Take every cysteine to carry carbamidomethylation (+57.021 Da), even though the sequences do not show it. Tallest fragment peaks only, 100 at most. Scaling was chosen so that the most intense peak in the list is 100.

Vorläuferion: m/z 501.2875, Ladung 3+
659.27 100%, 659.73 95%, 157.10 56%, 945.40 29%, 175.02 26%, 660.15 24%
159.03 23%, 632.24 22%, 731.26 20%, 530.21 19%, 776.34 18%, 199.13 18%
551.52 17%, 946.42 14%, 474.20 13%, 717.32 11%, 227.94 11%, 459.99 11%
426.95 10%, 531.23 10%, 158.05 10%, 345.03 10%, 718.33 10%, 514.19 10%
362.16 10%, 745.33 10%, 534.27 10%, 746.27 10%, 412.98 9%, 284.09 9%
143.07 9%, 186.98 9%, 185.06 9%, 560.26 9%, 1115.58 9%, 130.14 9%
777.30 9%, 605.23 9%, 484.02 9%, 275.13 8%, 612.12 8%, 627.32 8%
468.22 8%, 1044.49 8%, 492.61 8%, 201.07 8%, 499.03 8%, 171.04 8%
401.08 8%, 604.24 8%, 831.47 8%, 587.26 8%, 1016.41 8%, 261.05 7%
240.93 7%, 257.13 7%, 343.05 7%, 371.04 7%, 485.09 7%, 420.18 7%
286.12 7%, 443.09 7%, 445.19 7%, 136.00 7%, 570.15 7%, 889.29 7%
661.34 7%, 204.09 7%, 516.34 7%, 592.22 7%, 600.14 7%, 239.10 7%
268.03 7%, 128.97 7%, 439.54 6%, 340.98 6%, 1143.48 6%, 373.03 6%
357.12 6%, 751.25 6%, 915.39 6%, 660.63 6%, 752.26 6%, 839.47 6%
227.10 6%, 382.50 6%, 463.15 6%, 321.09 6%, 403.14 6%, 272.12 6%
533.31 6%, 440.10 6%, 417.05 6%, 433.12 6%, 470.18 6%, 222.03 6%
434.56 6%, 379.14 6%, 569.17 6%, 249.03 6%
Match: AISERPFNLSLVR (0.99)
PTMs: none
Monoisotopic mass: 1500.8413 Da
Mass error: -0.4 ppm
Assignments:
* 175.02 = y1 +R
* 474.20 = y4 +SLV
* 587.26 = y5 +L
* 945.40 = y8 +PFN
* 551.52 = y9++ +R
* 659.27 = y11++ +SE
* 185.06 = b2 +AI
* 272.12 = b3 +S
* 915.39 = b8
* 1115.58 = b10 +LS
* 257.13 = y2-NH3
* 157.10 = a2
* 946.42 = y8 isotope

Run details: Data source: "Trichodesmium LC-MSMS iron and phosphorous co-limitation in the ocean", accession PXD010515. The origin of the sample is Trichodesmium erythraeum IMS101. Experimental condition: strain: IMS101. Digest: trypsin. Instrument used: Orbitrap Fusion. The fragment scans are low resolution (about ±0.5 m/z).